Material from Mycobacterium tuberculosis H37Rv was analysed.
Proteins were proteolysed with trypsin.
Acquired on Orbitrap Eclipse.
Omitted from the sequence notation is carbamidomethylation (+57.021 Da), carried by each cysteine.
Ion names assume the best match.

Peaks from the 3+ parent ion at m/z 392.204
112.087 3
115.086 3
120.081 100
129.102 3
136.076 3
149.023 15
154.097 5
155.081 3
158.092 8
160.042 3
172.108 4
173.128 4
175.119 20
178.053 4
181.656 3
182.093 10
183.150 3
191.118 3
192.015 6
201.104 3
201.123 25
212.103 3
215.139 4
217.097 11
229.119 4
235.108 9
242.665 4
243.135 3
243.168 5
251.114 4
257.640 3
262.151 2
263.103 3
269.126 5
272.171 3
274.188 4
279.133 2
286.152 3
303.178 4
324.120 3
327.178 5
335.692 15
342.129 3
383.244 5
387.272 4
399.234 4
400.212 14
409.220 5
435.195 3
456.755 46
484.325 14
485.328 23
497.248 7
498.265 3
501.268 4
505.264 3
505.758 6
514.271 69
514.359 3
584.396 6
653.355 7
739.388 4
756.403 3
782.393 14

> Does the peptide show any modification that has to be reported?
Modifications to report: none.

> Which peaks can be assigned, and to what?
imm. R-NH3: 112.087
imm. F: 120.081
y(1)-NH3: 158.092
y(1): 175.119
int(DI-CO): 201.123
int(PN): 212.103
int(IE-CO): 215.139
int(DI): 229.119
a(2): 235.108
int(IE): 243.135
y(5)++: 257.640
b(2): 263.103
y(3)-NH3: 286.152
y(3): 303.178
y(6)-NH3++: 327.178
y(6)++: 335.692
int(IER): 399.234
y(7)++: 400.212
y(8)++: 456.755
y(5)-NH3: 497.248
y(9)-H2O++: 505.264
y(9)-NH3++: 505.758
y(5): 514.271
y(6)-NH3: 653.355
y(7)-NH3: 782.393

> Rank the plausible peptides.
{"FDIERPNAGR": "99%"}

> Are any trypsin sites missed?
No, none.

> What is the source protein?
Putative cytochrome P450 140 (cyp140, P9WPL9), residues 361 to 370.

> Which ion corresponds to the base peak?
m/z: 120.081 | Ion: imm. F | Description: the immonium ion of phenylalanine